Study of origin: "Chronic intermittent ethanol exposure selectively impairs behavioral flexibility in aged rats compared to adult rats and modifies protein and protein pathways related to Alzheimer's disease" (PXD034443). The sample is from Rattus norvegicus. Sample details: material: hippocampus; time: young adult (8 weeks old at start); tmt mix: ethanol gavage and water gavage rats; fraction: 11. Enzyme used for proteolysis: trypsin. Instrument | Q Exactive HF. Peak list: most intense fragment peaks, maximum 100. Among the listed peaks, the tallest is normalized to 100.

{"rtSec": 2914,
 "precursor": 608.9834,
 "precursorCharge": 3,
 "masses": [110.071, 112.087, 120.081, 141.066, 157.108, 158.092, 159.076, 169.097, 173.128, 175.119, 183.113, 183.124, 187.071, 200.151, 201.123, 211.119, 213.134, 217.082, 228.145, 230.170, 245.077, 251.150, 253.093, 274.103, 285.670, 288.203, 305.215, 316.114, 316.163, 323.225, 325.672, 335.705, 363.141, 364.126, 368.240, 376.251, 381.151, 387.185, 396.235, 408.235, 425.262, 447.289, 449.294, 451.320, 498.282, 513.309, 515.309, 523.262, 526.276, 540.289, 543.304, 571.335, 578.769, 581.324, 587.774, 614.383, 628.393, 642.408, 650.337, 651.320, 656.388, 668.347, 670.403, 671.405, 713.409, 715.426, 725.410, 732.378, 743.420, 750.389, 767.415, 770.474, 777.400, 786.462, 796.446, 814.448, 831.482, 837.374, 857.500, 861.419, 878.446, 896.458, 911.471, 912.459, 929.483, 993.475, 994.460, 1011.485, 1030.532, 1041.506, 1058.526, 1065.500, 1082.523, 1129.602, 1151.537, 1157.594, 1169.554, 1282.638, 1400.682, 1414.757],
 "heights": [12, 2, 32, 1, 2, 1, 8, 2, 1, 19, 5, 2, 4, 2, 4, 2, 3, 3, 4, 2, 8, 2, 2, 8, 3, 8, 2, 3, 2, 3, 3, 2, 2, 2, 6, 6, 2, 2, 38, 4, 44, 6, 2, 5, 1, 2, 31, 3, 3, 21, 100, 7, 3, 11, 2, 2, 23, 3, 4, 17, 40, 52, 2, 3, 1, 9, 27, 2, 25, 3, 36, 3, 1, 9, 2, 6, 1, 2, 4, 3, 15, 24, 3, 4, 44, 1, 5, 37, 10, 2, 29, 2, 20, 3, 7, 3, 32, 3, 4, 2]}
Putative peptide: RAPAFLSADEVQDHLR
Confidence: almost certain, 99%
Calculated monoisotopic mass: 1823.9278 Da | Precursor error: +0.3 ppm | Bonds covered: 13 of 15 | Source protein: Ketimine reductase mu-crystallin (Crym, Q9QYU4) | Organism: Rattus norvegicus | Measured neutral mass: 1823.928 Da | Residues the ladder does not order: R1-A2, P3-A4
Peak annotations: 175.12: y1 | 288.20: y2 | 425.26: y3 | 213.13: y3++ | 540.29: y4 | 668.35: y5 | 767.42: y6 | 896.46: y7 | 1011.49: y8 | 1082.52: y9 | 1169.55: y10 | 1282.64: y11 | 228.15: b2 | 396.24: b4 | 543.30: b5 | 656.39: b6 | 743.42: b7 | 929.48: b9 | 1058.53: b10 | 1157.59: b11 | 1400.68: b13 | 157.11: y1-H2O | 158.09: y1-NH3 | 408.24: y3-NH3 | 523.26: y4-NH3 | 650.34: y5-H2O | 651.32: y5-NH3 | 325.67: y5-H2O++ | 750.39: y6-NH3 | 878.45: y7-H2O | 993.48: y8-H2O | 994.46: y8-NH3 | 1065.50: y9-NH3 | 1151.54: y10-H2O | 211.12: b2-NH3 | 526.28: b5-NH3 | 725.41: b7-H2O | 796.45: b8-H2O | 911.47: b9-H2O | 912.46: b9-NH3 | 1041.51: b10-NH3 | 200.15: a2 | 368.24: a4 | 515.31: a5 | 628.39: a6 | 715.43: a7 | 1030.53: a10 | 1129.60: a11 | 141.07: internal SA-H2O | 159.08: internal SA | 169.10: internal AP | 173.13: internal LS-CO | 183.11: internal LS-H2O | 187.07: internal AD | 201.12: internal LS | 217.08: internal DE-CO | 245.08: internal DE | 251.15: internal HL | 253.09: internal DH | 274.10: internal SAD | 316.11: internal ADE | 316.16: internal PAF | 381.15: internal QDH | 387.19: internal LSAD | 110.07: immonium H | 112.09: immonium R-NH3 | 120.08: immonium F